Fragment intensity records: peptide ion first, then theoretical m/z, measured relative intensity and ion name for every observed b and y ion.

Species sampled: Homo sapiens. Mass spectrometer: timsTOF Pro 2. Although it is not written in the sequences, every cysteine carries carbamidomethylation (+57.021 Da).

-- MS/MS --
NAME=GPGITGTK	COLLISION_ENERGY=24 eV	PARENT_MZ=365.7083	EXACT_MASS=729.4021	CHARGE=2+
      mass norm. int. annotation
    212.10         10         b3
    248.16         13         y2
    305.18          9         y3
    406.23         50         y4
    426.23         11         b5
    483.26          3         b6
    519.31         25         y5
    576.34        100         y6
    673.39          8         y7

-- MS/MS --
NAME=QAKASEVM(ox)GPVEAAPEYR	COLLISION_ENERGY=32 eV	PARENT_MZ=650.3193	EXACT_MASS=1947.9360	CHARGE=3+
      mass norm. int. annotation
    282.64         72      y4^2+
    318.16         42      y5^2+
    467.22         25         y3
    564.28        100         y4
    615.31         38         b6
    618.29          8     y11^2+
    635.31         83         y5
    775.86         37     y14^2+
    835.39         38         y7
    861.41         50         b8
    875.43         35     y16^2+

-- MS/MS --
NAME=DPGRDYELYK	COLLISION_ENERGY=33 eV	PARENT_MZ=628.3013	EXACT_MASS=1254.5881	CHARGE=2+
      mass norm. int. annotation
    270.11         81         b3
    310.18         74         y2
    423.26         52         y3
    426.21        100         b4
    715.37         49         y5
    830.39         47         y6
    833.34         36         b7
    946.43         60         b8
   1043.52         16         y8
   1109.49         13         b9

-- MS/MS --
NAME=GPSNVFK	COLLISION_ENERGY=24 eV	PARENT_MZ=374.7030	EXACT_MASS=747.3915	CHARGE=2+
      mass norm. int. annotation
    294.18         27         y2
    393.25         12         y3
    455.22         10         b5
    507.29         28         y4
    594.32        100         y5
    602.29         13         b6
    691.38         22         y6

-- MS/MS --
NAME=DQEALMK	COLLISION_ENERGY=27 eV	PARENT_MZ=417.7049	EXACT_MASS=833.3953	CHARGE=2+
      mass norm. int. annotation
    244.09         27         b2
    278.15         74         y2
    373.14         28         b3
    391.24         39         y3
    444.17         71         b4
    462.27        100         y4
    557.26         26         b5
    591.32         65         y5

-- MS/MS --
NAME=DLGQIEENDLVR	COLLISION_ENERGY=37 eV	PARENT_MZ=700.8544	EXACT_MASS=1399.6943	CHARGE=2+
      mass norm. int. annotation
    229.12         88         b2
    274.19         56         y2
    286.14         51         b3
    387.27        100         y3
    414.20         42         b4
    527.28         39         b5
    616.34         88         y5
    745.38         65         y6
    874.43         91         y7
    987.51         54         y8
   1172.59         19        y10

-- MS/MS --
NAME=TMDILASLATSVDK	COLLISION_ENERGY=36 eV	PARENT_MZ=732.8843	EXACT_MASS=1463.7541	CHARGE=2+
      mass norm. int. annotation
    233.10         24         b2
    262.14         27         y2
    348.12        100         b3
    361.21         62         y3
    448.24         42         y4
    461.21         83         b4
    549.29         34         y5
    574.29         14         b5
    620.33         64         y6
    645.33         53         b6
    732.36         44         b7
    733.41         11         y7
    820.44         97         y8
    891.48        100         y9
    916.48         24         b9
   1004.56         31        y10
   1117.65         12        y11
   1232.67         47        y12

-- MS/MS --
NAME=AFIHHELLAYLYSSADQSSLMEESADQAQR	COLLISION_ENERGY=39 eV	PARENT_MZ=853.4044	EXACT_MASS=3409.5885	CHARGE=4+
      mass norm. int. annotation
    303.18         14         y2
    374.21         57         y3
    424.72         59      b7^2+
    469.26         34         b4
    481.27         76      b8^2+
    502.27         83         y4
    516.78        100      b9^2+
    582.75         56     y10^2+
    598.32         57     b10^2+
    617.30         60         y5
    639.29         14     y11^2+
    654.86         67     b11^2+
    688.34         63         y6
    735.36         47         b6
    736.39         78     b12^2+
    775.37         71         y7
    779.91         14     b13^2+
    790.35         15     y14^2+
    847.87         27     y15^2+
    848.44         45         b7
    858.94         28     b15^2+
    883.39         27     y16^2+
    904.41         51         y8
    970.42         48     y18^2+
    980.48         64     b17^2+
   1024.00         97     b18^2+
   1032.56         12         b9
   1033.45         23         y9
   1164.49         51        y10
   1195.63         34        b10
   1277.58         14        y11

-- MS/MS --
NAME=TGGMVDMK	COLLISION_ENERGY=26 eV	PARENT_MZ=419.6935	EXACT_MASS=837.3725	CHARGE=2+
      mass norm. int. annotation
    278.15         56         y2
    347.14         44         b4
    393.18         46         y3
    492.25         72         y4
    623.29         24         y5
    680.31        100         y6
    737.33         22         y7

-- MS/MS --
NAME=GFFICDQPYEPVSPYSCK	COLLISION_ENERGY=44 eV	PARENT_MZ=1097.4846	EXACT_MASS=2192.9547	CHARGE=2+
      mass norm. int. annotation
    307.14         51         y2
    352.17         33         b3
    394.18         29         y3
    465.25         57         b4
    557.24         57         y4
    625.28         37         b5
    654.29         46         y5
    740.31         28         b6
    741.32        100         y6
    868.37         15         b7
    937.44         63         y8
    965.42         51         b8
   1066.49         29         y9
   1128.48         30         b9
   1326.60         14        y11

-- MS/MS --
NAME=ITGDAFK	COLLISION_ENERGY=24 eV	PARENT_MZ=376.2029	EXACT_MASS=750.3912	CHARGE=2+
      mass norm. int. annotation
    294.18         54         y2
    365.22          7         y3
    387.19         16         b4
    480.25         30         y4
    537.27         43         y5
    638.31        100         y6

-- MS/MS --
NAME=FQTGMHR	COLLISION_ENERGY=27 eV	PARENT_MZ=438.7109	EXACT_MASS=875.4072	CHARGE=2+
      mass norm. int. annotation
    276.13         43         b2
    312.18         36         y2
    377.18         12         b3
    443.22         29         y3
    500.24         34         y4
    601.29        100         y5
    729.35         41         y6

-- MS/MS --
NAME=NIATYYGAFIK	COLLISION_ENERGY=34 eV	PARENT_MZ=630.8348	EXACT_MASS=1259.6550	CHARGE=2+
      mass norm. int. annotation
    228.13         69         b2
    299.17         69         b3
    400.22         55         b4
    407.27         89         y3
    478.30         17         y4
    535.32         87         y5
    698.39        100         y6
    861.45         32         y7
    962.50         92         y8
   1033.54         31         y9

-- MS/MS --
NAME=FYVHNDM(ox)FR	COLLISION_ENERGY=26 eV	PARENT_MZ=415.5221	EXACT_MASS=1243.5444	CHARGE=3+
      mass norm. int. annotation
    311.14         10         b2
    322.19         31         y2
    418.18         67      y6^2+
    467.71        100      y7^2+
    469.22         21         y3
    549.25         34      y8^2+
    584.25          8         y4
    698.29         31         y5
    835.35         10         y6